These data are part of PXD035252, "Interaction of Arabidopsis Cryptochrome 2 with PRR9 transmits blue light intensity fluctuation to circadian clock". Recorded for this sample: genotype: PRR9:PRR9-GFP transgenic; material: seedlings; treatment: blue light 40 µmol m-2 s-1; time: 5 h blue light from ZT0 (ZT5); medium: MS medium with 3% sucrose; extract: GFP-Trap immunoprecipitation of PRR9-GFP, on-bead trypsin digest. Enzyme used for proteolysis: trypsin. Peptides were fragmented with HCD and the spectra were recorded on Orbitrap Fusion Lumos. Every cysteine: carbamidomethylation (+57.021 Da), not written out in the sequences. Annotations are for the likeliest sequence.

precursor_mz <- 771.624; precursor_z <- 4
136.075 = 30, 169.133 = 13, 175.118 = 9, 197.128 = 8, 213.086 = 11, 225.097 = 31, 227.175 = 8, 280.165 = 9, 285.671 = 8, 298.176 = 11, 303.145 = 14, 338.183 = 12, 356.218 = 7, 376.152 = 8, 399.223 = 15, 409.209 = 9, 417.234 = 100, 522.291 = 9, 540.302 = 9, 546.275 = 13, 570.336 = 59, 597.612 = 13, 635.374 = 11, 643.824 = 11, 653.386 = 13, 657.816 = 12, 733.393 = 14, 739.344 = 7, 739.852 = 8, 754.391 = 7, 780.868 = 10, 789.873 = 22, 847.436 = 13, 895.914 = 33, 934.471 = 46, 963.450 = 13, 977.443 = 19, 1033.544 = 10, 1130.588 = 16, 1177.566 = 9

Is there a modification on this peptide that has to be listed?
Nope.

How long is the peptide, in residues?
Its length is 27 residues.

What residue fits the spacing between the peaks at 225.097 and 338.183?
The spacing of 113.086 matches leucine or isoleucine (L/I), whose residue mass is 113.084.

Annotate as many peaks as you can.
y1: 175.118
y5: 570.336
y5++: 285.671
y6: 733.393
y7: 847.436
y8: 934.471
y9: 1033.544
y10: 1130.588
b2: 225.097
b3: 338.183
b11: 1177.566
b12++: 657.816
b13++: 739.344
b14++: 789.873
b16++: 895.914
b16+++: 597.612
b17++: 977.443
b14-H2O++: 780.868
PV-CO internal: 169.133
PV internal: 197.128
PD internal: 213.086
PDY internal: 376.152
immonium Y: 136.075

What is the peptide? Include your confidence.
SHISNVGRPNDHYTPDYPVSNYPLGQR
Confidence in the match: 99%

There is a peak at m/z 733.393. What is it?
The peak at m/z 733.393 is assigned to y6, which represents the last 6 residues (YPLGQR), charge 1+.

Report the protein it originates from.
Protein kinase domain-containing protein (At5g57610, A0A178UE09), residues 420 to 446 (not unique: other genes encoding it, 1).